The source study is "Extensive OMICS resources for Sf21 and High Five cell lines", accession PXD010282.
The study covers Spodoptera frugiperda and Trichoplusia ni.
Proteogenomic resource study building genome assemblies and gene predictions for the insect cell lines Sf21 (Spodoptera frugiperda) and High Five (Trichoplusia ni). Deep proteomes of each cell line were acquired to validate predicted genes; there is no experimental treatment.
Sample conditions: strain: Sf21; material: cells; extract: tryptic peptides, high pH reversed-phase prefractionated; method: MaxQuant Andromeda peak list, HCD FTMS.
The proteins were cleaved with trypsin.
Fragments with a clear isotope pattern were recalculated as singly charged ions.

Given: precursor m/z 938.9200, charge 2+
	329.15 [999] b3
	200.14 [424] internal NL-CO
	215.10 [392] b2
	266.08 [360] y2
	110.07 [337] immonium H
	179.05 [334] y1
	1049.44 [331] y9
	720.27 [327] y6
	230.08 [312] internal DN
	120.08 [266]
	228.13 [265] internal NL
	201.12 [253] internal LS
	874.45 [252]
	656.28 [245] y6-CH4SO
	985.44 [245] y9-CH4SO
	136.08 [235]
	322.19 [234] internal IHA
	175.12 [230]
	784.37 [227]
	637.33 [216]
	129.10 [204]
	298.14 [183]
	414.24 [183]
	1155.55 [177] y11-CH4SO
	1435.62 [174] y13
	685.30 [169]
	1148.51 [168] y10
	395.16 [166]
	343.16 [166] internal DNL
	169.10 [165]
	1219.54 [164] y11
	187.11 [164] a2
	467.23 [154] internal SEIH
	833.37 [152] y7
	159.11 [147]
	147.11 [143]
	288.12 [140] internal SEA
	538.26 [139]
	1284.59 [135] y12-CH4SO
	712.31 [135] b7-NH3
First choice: VDNLSEAVSEIHAM(+15.99)VSC(+57.02), probability 0.95
PTMs: oxidation on M14 and carbamidomethylation on C17
Molecular formula: C76H125N21O30S2
Calculated monoisotopic mass: 1875.8343 Da
Error: -4.7 ppm
Matched intensity: 70%
Specificity: one end was not made by the enzyme
Order not fixed by the main ion series: V1-D2, S5-E6, S9-E10, H12-V15